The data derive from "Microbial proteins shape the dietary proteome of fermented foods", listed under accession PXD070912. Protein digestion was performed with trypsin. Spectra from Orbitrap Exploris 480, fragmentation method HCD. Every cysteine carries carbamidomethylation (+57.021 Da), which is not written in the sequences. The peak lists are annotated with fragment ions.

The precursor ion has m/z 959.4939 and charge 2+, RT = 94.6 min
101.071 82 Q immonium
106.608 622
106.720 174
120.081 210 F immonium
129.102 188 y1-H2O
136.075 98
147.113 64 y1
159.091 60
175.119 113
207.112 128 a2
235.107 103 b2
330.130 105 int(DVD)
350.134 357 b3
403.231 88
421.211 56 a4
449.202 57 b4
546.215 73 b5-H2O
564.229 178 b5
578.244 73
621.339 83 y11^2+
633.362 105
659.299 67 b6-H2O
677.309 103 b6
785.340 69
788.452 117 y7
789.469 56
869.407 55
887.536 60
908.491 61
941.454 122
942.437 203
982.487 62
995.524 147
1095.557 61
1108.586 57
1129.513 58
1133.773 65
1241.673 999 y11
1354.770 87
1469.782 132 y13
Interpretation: SFDVDLPEQVSQAELIK (confident)
Modifications: none
Molecular formula: C85H136N20O30
Calculated mass: 1916.9731 Da
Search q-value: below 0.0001